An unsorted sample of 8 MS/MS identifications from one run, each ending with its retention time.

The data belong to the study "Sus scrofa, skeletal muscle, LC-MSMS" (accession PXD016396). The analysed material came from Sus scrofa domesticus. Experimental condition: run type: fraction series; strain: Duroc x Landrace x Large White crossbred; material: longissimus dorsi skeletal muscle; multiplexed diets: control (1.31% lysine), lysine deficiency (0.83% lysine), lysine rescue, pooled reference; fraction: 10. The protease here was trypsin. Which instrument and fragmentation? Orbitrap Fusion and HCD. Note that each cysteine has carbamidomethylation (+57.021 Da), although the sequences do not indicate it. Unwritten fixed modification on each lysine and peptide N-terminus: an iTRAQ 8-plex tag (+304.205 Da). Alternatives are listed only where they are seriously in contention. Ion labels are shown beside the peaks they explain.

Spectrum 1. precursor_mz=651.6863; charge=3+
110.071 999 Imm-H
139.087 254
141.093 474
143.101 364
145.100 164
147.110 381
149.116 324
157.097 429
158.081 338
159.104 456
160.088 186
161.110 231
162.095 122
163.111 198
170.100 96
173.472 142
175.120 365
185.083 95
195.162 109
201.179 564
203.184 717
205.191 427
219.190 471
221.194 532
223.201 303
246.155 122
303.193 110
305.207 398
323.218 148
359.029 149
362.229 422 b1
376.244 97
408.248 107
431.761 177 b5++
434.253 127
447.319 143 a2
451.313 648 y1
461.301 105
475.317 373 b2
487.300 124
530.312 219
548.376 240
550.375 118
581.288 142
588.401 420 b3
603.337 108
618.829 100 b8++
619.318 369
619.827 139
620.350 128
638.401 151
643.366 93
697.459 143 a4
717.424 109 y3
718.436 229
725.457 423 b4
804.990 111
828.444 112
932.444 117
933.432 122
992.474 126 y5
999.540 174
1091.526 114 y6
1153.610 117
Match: GIIHHVCDEHK
Confidence: secure
Elution time: 20.9 minutes

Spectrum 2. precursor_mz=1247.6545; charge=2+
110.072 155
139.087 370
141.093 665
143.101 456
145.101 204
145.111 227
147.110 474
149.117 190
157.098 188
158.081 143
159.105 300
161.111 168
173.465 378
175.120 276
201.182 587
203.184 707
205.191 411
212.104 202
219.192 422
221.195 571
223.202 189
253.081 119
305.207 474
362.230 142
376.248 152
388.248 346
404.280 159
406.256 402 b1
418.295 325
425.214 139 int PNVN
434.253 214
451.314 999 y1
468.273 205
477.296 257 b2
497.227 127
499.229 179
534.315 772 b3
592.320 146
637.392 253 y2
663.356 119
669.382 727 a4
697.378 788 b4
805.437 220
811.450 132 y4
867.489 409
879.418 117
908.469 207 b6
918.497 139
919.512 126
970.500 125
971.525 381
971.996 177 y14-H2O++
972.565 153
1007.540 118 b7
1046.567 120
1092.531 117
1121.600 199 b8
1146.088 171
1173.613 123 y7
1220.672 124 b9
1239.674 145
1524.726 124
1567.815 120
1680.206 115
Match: TAGYPNVNVTNFTSSWK
Confidence: secure
Elution time: 59.7 minutes

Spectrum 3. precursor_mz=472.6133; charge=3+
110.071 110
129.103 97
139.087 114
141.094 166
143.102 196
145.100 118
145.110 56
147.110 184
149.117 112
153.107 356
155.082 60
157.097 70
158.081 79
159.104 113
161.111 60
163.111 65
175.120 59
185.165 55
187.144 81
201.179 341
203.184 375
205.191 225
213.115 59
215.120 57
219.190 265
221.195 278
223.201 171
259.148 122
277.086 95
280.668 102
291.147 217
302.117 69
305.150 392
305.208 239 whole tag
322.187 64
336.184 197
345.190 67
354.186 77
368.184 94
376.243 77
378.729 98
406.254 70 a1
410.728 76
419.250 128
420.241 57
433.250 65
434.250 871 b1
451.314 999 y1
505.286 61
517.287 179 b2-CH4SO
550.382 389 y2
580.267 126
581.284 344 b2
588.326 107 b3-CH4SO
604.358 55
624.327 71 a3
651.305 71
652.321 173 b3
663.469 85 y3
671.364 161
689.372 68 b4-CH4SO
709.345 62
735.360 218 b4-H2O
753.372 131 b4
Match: EM[+15.9949]ATLVK
Confidence: secure
Elution time: 28.2 minutes

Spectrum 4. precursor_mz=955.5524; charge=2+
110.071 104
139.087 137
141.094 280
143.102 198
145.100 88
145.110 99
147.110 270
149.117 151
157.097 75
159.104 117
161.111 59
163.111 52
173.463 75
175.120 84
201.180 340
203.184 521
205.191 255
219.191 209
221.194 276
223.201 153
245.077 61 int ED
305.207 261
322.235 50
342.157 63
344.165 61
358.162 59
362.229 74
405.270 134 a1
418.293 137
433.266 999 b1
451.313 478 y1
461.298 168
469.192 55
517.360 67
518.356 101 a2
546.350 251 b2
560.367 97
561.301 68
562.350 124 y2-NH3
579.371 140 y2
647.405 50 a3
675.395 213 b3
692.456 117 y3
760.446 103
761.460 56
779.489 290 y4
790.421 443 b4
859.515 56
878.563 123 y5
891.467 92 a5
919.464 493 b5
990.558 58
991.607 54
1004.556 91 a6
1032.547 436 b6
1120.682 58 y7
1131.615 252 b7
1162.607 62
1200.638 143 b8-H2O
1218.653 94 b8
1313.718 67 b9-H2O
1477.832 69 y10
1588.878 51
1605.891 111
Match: QLEDELVSLQK
Confidence: secure
Elution time: 57.3 minutes

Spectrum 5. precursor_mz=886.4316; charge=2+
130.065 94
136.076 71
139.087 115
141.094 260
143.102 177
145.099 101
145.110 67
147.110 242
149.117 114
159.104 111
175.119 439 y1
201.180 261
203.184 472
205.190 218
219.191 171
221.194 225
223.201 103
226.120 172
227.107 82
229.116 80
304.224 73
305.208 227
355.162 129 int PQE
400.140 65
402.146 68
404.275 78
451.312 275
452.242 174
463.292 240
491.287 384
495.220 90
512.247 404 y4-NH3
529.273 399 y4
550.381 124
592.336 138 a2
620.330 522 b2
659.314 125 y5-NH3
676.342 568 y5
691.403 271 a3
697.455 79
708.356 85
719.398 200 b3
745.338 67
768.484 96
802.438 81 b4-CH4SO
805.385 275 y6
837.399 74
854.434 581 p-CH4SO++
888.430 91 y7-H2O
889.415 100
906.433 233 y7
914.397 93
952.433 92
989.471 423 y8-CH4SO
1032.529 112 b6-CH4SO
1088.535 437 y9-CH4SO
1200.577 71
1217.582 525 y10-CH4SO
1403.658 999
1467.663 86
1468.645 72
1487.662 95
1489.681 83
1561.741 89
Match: WEVM[+15.9949]TEFPQER
Confidence: secure
Elution time: 53.3 minutes

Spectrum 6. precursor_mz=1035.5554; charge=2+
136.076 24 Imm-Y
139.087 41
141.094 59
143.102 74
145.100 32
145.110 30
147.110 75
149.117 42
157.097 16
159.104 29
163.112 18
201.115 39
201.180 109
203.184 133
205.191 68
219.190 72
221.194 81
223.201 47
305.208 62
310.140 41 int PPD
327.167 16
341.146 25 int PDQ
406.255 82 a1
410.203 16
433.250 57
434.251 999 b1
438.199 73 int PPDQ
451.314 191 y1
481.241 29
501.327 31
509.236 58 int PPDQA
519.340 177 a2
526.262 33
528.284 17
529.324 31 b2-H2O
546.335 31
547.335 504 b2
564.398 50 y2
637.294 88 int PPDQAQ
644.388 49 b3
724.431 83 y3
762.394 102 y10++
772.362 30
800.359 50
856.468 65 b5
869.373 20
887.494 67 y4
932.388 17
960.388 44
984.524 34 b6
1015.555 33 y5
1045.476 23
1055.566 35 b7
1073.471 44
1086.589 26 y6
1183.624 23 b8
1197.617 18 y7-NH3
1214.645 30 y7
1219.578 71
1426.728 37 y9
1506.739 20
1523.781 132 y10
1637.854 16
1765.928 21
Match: ELPPDQAQYCIK
Confidence: secure
Elution time: 44.8 minutes

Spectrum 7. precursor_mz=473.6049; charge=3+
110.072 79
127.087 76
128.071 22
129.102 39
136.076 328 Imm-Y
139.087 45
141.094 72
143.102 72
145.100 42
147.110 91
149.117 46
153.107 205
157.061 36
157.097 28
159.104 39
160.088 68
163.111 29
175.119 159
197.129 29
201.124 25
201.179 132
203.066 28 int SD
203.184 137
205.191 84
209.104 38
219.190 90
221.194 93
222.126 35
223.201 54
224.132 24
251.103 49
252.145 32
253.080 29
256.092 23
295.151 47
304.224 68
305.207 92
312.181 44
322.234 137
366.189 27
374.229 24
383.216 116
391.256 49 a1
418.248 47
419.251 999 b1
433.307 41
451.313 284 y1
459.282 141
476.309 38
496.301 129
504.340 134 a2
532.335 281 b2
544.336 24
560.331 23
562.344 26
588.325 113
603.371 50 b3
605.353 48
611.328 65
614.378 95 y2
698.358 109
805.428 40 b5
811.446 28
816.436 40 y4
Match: NIASDYK
Confidence: secure
Elution time: 31.5 minutes

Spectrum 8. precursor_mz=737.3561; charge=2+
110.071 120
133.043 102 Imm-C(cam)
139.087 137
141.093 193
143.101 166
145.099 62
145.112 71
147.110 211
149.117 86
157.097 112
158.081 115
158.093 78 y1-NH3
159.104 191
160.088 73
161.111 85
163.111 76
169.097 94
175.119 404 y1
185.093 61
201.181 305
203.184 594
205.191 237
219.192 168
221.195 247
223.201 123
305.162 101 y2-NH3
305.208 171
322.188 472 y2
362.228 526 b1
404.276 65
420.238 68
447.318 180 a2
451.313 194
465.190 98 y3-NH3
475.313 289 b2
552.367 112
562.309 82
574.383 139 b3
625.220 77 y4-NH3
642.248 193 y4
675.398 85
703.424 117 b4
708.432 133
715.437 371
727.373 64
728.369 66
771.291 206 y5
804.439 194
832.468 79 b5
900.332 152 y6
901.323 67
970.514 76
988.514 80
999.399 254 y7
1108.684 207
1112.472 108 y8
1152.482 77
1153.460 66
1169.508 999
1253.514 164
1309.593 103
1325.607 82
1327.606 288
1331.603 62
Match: GIVEECCFR
Confidence: secure
Elution time: 40.5 minutes